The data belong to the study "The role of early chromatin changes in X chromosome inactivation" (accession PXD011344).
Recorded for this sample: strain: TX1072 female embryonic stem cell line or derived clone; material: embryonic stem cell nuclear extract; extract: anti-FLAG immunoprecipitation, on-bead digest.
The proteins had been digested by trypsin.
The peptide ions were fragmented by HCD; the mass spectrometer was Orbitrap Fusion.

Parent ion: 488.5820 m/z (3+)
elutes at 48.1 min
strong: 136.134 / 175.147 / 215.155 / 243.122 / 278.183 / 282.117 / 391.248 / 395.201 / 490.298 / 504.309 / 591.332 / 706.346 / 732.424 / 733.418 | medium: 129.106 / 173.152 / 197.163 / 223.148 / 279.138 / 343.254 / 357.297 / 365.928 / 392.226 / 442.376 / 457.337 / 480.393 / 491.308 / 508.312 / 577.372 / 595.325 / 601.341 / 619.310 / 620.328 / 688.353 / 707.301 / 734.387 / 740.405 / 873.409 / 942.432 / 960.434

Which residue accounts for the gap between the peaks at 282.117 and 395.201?
The gap comes to 113.084. The residue that fits is leucine or isoleucine (L/I), residue mass 113.084.

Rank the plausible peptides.
SGHILSYDSLICR (confidence 0.99)

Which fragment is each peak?
m/z 504.309: y4
m/z 591.332: y5
m/z 706.346: y6
m/z 282.117: b3
m/z 395.201: b4
m/z 595.325: b6
m/z 873.409: b8
m/z 960.434: b9
m/z 688.353: y6-H2O
m/z 942.432: b9-H2O